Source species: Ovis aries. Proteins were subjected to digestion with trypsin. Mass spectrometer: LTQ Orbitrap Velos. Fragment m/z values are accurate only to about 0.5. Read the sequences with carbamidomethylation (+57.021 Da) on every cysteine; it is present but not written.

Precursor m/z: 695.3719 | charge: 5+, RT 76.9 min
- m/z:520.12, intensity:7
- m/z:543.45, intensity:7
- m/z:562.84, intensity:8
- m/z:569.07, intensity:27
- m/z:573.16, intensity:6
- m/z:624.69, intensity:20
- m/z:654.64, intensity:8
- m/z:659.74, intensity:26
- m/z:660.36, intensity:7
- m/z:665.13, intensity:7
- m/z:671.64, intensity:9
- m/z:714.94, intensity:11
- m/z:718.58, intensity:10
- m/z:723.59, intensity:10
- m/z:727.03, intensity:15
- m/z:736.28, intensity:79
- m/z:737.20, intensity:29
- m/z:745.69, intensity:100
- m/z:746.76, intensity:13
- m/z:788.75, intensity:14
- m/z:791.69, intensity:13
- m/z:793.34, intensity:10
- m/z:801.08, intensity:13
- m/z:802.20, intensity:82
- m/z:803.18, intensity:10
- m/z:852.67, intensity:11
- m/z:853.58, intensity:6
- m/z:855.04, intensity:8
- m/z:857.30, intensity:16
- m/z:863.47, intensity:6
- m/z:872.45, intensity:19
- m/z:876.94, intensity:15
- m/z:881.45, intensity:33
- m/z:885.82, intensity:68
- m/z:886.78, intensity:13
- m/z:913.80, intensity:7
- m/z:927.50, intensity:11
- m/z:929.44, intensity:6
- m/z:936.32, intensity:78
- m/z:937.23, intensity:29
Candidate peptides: {"EVVPRPRPGVTEATITGLEPGTEYTIQVIALK with a calcium ion in place of two protons (+37.947 Da); the site is not settled": "40%"}
Assigned peaks:
mz,ion
543.45,y(5)
660.36,b(6)-H2O
671.64,y(6)
745.69,b(14)^2+
802.20,b(15)^2+
852.67,b(16)^2+
881.45,b(17)^2+
885.82,y(16)^2+ or y(8)
936.32,y(17)^2+